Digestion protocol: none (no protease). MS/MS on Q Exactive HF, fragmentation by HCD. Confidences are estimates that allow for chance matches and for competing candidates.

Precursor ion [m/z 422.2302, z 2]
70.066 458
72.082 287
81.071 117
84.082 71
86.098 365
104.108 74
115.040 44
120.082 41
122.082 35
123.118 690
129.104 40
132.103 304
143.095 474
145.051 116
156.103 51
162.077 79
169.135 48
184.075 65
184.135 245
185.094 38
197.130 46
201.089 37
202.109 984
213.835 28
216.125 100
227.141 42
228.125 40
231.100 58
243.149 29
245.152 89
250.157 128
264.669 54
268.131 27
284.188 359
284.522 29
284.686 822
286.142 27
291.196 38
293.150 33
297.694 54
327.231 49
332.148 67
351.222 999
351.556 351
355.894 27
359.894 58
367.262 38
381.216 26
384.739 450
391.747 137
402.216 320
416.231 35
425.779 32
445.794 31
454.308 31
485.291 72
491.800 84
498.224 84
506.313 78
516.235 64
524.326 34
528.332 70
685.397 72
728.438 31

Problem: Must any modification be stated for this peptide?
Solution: Negative.

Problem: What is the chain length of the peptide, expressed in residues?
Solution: Peptide length = 8 residues.

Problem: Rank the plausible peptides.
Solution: TETPSPVL (secure, 98%)

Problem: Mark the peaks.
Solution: 70.066 immonium P; 86.098 immonium L/I; 132.103 y(1); 72.082 immonium V; 498.224 b(5)-18; 332.148 b(3); 516.235 b(5); 231.100 b(2)

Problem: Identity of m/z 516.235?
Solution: That peak, m/z 516.235, is b(5): the first 5 residues (TETPS), charge 1+.

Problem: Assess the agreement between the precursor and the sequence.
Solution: The error is +8.6 ppm, given a calculated m/z of 422.2266.